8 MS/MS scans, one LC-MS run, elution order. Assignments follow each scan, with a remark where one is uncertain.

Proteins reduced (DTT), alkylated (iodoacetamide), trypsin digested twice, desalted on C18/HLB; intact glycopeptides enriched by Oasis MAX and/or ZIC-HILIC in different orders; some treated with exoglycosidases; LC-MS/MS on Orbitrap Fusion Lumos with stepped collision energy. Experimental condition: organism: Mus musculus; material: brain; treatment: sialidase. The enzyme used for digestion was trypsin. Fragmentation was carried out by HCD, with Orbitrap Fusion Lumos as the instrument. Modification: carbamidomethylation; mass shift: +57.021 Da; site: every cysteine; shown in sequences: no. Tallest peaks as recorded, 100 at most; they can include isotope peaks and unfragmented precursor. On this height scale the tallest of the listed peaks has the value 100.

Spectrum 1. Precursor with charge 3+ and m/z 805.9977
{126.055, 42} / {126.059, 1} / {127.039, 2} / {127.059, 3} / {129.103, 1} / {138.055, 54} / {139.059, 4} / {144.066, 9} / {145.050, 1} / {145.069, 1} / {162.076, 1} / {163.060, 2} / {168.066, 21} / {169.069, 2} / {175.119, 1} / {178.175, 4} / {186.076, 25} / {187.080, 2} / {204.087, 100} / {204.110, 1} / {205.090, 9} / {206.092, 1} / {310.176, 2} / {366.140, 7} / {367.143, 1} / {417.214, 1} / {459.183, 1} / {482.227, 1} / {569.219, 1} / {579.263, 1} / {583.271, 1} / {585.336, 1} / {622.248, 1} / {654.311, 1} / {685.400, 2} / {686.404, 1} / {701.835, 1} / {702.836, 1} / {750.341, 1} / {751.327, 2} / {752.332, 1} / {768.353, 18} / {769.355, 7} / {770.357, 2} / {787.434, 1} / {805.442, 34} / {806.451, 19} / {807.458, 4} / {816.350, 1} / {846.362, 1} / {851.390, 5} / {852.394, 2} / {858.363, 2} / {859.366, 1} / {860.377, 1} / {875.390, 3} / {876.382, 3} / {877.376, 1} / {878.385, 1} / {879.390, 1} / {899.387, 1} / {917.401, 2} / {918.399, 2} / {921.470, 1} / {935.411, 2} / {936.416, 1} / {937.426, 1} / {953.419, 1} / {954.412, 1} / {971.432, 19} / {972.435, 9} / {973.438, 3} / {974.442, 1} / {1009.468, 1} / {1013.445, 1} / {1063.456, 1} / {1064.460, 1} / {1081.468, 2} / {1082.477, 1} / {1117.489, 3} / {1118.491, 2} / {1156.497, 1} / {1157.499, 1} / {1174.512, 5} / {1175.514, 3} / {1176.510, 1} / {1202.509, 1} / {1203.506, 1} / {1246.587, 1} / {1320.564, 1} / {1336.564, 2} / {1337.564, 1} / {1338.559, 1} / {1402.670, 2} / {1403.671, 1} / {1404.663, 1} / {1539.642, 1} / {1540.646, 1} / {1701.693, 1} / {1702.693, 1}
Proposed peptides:
1) N[Glycan:HexNAc5Hex3Fuc1]ATGDYK (confidence 0.90)
Mods: an N-glycan of composition HexNAc5Hex3Fuc1 on N1; Molecular formula: C96H154N14O57; Bond coverage: 2 of 6; Residues whose order the peaks leave open: N1-A2, T3-D5, Y6-K7
Peaks accounted for:
129.103  y1-H2O
138.055  HexNAc fragment
139.059  HexNAc fragment 13C
144.066  HexNAc fragment
145.069  HexNAc fragment 13C
168.066  HexNAc-2H2O
169.069  HexNAc-2H2O 13C
186.076  HexNAc-H2O
187.080  HexNAc-H2O 13C
204.087  HexNAc
205.090  HexNAc 13C
206.092  HexNAc 13C2
310.176  y2
366.140  HexHexNAc
367.143  HexHexNAc 13C
459.183  b5
583.271  y5
768.353  Y0
769.355  Y0 13C
770.357  Y0 13C2
971.432  Y1
972.435  Y1 13C
973.438  Y1 13C2
974.442  Y1 13C3
1117.489  Y1+Fuc
1118.491  Y1+Fuc 13C
1174.512  Y2
1175.514  Y2 13C
1176.510  Y2 13C2
1336.564  Y3
1337.564  Y3 13C
1338.559  Y3 13C2

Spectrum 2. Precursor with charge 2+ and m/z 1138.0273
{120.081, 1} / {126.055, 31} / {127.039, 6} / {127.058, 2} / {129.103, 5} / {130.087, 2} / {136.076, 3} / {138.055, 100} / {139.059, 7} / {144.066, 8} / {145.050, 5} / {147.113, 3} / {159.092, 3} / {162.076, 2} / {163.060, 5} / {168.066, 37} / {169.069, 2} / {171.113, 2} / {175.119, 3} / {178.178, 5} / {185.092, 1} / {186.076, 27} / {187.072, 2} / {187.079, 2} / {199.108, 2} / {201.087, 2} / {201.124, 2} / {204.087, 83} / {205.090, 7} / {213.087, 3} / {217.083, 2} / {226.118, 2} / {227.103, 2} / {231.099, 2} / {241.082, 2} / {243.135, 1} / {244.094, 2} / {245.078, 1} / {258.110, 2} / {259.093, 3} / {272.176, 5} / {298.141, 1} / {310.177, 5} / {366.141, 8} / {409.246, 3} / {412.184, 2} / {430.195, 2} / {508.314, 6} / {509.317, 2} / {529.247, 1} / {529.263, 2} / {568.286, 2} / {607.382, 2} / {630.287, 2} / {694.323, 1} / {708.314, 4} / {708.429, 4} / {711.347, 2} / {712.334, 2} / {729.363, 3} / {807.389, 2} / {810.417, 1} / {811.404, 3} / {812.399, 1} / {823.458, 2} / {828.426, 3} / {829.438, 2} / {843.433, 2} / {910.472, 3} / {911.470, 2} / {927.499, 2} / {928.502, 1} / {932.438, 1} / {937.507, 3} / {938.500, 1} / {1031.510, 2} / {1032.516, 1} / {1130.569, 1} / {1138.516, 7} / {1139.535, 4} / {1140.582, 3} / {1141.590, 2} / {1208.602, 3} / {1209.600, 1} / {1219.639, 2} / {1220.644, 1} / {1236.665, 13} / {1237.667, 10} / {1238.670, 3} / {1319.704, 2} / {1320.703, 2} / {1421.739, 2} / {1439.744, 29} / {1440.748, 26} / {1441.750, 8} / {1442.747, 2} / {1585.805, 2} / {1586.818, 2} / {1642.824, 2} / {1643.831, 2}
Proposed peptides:
1) WIN[Glycan:HexNAc2Hex3Fuc1]DTVVVYK (confidence 0.90)
Mods: an N-glycan of composition HexNAc2Hex3Fuc1 on N3; Molecular formula: C99H155N15O45; Bond coverage: 8 of 9; Taxon: Mus musculus; Residues whose order the peaks leave open: W1-I2
Peaks accounted for:
129.103  y1-H2O
130.087  y1-NH3
136.076  Y immonium
138.055  HexNAc fragment
139.059  HexNAc fragment 13C
144.066  HexNAc fragment
147.113  y1
159.092  W immonium
168.066  HexNAc-2H2O
169.069  HexNAc-2H2O 13C
186.076  HexNAc-H2O
187.079  HexNAc-H2O 13C
201.124  internal TV
204.087  HexNAc
205.090  HexNAc 13C
217.083  internal DT
272.176  a2
310.177  y2
366.141  HexHexNAc
409.246  y3
430.195  internal NDTV
508.314  y4
509.317  y4 13C
529.247  b4
607.382  y5
630.287  b5
708.429  y6
711.347  b6-H2O
712.334  b6-NH3
729.363  b6
810.417  b7-H2O
811.404  b7-NH3
823.458  y7
828.426  b7
910.472  b8-NH3
911.470  b8-NH3 13C
927.499  b8
928.502  b8 13C
937.507  y8
1236.665  Y0
1237.667  Y0 13C
1238.670  Y0 13C2
1439.744  Y1
1440.748  Y1 13C
1441.750  Y1 13C2
1442.747  Y1 13C3
1585.805  Y1+Fuc
1586.818  Y1+Fuc 13C
1642.824  Y2
1643.831  Y2 13C

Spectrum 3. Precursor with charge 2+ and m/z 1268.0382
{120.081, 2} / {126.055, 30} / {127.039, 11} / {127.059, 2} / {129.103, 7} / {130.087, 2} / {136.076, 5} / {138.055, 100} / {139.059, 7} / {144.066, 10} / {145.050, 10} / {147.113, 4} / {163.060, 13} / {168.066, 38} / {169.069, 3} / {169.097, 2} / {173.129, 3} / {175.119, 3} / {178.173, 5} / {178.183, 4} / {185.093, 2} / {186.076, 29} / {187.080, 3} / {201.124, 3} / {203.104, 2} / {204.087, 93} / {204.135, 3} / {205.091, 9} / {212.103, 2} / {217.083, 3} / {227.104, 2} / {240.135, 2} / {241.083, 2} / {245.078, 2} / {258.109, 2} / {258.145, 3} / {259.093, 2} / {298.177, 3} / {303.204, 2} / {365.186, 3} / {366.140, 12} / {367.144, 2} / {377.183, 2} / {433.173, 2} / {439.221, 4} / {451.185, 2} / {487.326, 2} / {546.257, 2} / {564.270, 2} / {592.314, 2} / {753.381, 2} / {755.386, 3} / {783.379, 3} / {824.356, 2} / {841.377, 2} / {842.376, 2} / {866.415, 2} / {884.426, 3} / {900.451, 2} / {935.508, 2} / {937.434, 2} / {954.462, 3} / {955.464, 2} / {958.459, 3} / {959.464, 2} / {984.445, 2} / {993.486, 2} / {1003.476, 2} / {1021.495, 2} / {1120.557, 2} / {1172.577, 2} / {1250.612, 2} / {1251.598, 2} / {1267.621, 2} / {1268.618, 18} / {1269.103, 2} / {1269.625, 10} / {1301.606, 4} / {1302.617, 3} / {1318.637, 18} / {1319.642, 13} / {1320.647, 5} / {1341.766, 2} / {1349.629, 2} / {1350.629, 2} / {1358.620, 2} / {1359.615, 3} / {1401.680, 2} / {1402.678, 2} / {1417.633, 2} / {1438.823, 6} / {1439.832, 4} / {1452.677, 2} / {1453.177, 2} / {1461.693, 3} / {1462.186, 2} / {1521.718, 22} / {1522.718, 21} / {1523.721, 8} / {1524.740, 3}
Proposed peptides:
1) YADTIYN[Glycan:HexNAc2Hex5]ISMK (confidence 0.90)
Mods: an N-glycan of composition HexNAc2Hex5 on N7; Molecular formula: C105H167N15O54S; Bond coverage: 6 of 10; Taxon: Mus musculus; Residues whose order the peaks leave open: Y1-T4, S9-M10
Peaks accounted for:
129.103  y1-H2O
130.087  y1-NH3
136.076  Y immonium
138.055  HexNAc fragment
139.059  HexNAc fragment 13C
144.066  HexNAc fragment
147.113  y1
168.066  HexNAc-2H2O
169.069  HexNAc-2H2O 13C
173.129  internal IS-CO
186.076  HexNAc-H2O
187.080  HexNAc-H2O 13C
201.124  internal IS
204.087  HexNAc
205.091  HexNAc 13C
217.083  internal DT
365.186  y3
366.140  HexHexNAc
367.144  HexHexNAc 13C
433.173  b4-H2O
451.185  b4
546.257  b5-H2O
564.270  b5
592.314  y5
755.386  y6
824.356  b7-NH3
841.377  b7
842.376  b7 13C
937.434  b8-NH3
954.462  b8
955.464  b8 13C
1318.637  Y0
1319.642  Y0 13C
1320.647  Y0 13C2
1521.718  Y1
1522.718  Y1 13C
1523.721  Y1 13C2

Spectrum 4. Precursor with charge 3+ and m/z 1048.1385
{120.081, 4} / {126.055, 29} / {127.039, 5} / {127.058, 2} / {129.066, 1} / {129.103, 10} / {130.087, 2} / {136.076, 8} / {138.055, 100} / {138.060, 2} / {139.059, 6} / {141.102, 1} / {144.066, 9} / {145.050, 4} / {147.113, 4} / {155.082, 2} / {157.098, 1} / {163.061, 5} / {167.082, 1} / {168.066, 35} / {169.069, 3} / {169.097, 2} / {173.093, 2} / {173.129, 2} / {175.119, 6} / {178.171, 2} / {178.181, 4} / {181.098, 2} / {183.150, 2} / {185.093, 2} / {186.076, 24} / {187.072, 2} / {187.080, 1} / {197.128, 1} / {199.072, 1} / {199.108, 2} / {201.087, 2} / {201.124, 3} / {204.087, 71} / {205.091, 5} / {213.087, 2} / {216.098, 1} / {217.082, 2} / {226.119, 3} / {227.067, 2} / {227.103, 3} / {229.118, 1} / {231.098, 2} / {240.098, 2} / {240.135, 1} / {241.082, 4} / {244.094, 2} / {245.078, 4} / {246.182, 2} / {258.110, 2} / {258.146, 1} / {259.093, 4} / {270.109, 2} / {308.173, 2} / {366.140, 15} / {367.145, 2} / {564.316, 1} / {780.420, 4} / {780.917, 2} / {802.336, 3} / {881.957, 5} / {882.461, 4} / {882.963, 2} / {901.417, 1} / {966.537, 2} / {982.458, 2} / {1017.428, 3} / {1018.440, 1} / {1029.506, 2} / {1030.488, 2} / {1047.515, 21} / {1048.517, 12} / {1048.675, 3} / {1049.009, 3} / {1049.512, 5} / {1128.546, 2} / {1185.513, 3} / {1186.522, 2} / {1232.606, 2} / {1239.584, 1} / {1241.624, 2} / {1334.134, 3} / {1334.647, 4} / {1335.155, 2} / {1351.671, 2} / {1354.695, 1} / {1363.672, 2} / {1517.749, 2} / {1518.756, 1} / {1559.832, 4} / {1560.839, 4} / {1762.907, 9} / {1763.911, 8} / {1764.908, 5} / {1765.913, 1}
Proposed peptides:
1) LGHTN[Glycan:HexNAc3Hex6]ASIMLFEVK as its M+1 isotope (confidence 0.90)
Mods: an N-glycan of composition HexNAc3Hex6 on N5; Molecular formula: C130H213N21O65S; Bond coverage: 4 of 13; Residues whose order the peaks leave open: L1-H3, T4-A6, S7-E12
Peaks accounted for:
120.081  F immonium
129.103  y1-H2O
130.087  y1-NH3
138.055  HexNAc fragment
139.059  HexNAc fragment 13C
144.066  HexNAc fragment
147.113  y1
168.066  HexNAc-2H2O
169.069  HexNAc-2H2O 13C
173.129  internal SI-CO
186.076  HexNAc-H2O
187.080  HexNAc-H2O 13C
201.124  internal SI
204.087  HexNAc
205.091  HexNAc 13C
216.098  internal TN
229.118  internal EV
246.182  y2
308.173  b3
366.140  HexHexNAc
367.145  HexHexNAc 13C
780.420  Y0++
780.917  Y0++ 13C
881.957  Y1++
882.461  Y1++ 13C
882.963  Y1++ 13C2
966.537  y8
1559.832  Y0
1560.839  Y0 13C
1762.907  Y1
1763.911  Y1 13C
1764.908  Y1 13C2
1765.913  Y1 13C3

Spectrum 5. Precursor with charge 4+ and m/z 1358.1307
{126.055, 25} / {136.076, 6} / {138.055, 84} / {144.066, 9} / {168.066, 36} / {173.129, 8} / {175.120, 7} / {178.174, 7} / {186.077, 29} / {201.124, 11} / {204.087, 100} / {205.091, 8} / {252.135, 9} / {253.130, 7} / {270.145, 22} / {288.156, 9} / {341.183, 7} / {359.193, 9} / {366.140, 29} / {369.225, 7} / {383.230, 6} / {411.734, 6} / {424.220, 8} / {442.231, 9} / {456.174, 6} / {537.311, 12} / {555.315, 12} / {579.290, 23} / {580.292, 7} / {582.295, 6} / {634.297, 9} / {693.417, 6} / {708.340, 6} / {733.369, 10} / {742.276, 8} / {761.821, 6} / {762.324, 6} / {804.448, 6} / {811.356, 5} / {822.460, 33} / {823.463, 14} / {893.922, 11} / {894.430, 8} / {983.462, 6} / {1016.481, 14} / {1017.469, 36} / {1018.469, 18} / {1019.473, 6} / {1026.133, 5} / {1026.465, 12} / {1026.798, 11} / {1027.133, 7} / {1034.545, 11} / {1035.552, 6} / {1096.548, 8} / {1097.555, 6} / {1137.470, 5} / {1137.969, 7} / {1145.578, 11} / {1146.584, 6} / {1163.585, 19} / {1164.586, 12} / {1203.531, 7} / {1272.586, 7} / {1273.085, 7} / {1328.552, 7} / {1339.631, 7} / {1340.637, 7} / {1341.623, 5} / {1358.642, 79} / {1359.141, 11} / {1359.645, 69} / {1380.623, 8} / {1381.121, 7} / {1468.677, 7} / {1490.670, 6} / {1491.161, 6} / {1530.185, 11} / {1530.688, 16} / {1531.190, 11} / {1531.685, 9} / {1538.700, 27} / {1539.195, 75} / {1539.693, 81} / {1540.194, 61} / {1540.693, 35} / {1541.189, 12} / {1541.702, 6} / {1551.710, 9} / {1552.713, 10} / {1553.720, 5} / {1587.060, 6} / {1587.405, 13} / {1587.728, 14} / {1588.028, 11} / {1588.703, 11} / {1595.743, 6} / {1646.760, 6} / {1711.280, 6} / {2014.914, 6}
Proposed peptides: unassigned

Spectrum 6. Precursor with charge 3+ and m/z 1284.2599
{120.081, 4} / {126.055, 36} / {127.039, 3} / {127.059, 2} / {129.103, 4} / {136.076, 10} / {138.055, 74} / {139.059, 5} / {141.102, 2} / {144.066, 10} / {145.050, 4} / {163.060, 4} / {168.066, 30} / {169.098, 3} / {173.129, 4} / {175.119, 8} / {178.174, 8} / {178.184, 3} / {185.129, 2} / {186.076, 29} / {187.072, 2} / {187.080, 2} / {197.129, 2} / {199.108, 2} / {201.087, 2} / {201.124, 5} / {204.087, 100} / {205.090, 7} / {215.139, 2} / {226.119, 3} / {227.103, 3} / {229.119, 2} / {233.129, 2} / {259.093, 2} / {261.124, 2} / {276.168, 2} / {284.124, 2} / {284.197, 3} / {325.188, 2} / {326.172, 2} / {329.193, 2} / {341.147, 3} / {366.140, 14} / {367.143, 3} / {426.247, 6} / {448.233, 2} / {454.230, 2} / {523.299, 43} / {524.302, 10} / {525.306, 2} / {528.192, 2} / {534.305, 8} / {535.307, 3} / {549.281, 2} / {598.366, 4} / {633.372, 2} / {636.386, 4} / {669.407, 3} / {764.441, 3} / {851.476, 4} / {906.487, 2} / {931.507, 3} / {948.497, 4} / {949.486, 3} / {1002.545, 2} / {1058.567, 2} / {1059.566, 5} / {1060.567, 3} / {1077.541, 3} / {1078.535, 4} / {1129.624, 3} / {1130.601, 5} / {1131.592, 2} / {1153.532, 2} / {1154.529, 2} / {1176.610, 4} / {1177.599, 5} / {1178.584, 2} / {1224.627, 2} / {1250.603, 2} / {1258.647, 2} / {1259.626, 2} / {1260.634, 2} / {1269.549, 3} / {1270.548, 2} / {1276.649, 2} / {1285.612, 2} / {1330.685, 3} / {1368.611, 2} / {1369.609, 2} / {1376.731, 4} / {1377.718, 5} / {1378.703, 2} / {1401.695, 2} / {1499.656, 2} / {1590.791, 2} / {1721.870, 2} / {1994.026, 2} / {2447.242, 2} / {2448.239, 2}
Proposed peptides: unassigned

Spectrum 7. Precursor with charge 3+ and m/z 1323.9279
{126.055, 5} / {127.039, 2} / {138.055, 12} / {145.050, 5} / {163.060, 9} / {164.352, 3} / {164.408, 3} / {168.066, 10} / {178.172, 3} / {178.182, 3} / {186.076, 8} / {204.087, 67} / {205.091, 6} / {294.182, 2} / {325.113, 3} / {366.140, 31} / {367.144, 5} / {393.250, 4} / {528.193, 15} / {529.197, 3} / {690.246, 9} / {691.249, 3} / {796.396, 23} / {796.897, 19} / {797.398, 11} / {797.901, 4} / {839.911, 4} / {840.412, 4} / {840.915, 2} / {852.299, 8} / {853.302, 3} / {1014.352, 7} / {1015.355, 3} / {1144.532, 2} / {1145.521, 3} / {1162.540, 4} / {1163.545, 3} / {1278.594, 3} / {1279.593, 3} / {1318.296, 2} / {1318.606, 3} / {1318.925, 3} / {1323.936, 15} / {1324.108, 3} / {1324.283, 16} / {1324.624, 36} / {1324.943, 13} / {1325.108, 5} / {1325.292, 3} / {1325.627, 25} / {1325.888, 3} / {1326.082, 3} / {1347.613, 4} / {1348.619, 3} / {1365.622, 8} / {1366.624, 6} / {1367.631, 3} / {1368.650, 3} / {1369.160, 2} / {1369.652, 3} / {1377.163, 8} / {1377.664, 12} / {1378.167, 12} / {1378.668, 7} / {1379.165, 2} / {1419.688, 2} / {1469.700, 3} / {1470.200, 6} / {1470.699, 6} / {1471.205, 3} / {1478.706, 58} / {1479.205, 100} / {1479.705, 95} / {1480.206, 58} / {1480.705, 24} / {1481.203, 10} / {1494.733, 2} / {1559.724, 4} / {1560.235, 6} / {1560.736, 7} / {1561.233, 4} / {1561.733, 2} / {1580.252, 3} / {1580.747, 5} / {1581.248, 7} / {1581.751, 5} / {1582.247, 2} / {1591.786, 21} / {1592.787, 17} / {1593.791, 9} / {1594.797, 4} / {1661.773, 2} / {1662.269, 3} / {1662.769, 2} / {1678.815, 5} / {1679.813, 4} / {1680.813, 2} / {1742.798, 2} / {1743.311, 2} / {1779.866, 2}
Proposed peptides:
1) YYIYNGSLTSPPCTDTVEWIVFK plus an N-glycan near 1216 Da; its composition is open (confidence 0.90)
Peaks accounted for:
138.055  HexNAc fragment
168.066  HexNAc-2H2O
186.076  HexNAc-H2O
204.087  HexNAc
205.091  HexNAc 13C
294.182  y2
366.140  HexHexNAc
367.144  HexHexNAc 13C
393.250  y3
528.193  Hex2HexNAc
529.197  Hex2HexNAc 13C
796.396  y13++
796.897  y13++ 13C
797.398  y13++ 13C2
797.901  y13++ 13C3
839.911  y14++
840.412  y14++ 13C
840.915  y14++ 13C2
1144.532  b10-H2O
1145.521  b10-NH3
1162.540  b10
1163.545  b10 13C
1377.163  Y0++
1377.664  Y0++ 13C
1378.167  Y0++ 13C2
1378.668  Y0++ 13C3
1478.706  Y1++
1479.205  Y1++ 13C
1479.705  Y1++ 13C2
1480.206  Y1++ 13C3
1494.733  y12
1580.252  Y2++
1580.747  Y2++ 13C
1581.248  Y2++ 13C2
1581.751  Y2++ 13C3
1591.786  y13
1592.787  y13 13C
1593.791  y13 13C2
1594.797  y13 13C3
1678.815  y14
1679.813  y14 13C
1680.813  y14 13C2
1779.866  y15

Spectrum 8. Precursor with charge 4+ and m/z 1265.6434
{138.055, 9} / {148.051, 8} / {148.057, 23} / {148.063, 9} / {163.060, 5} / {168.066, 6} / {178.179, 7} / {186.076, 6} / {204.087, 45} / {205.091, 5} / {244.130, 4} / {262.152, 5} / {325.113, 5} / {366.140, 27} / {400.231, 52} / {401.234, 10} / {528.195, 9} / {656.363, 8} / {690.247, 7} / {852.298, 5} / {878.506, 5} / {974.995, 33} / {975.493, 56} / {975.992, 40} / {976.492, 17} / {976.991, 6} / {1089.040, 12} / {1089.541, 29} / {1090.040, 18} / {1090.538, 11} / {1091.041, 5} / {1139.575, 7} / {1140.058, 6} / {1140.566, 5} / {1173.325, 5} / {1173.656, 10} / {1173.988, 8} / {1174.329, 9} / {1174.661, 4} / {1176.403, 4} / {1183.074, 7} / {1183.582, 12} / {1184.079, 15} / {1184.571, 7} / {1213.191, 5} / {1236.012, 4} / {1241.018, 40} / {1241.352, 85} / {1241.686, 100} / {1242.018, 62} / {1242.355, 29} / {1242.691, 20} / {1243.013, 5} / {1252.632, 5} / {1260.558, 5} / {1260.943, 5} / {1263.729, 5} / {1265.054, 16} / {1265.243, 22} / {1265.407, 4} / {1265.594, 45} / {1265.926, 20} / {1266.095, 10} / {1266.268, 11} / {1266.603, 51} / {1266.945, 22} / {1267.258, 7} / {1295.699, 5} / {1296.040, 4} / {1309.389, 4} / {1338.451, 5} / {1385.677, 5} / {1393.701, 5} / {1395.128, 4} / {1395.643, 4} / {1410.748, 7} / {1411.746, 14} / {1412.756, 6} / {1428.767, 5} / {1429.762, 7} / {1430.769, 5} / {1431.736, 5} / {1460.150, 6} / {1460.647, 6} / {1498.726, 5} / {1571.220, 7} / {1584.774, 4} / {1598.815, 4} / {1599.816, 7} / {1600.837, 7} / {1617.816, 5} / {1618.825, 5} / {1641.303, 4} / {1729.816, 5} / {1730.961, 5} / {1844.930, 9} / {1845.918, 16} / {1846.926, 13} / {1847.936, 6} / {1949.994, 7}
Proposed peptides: unknown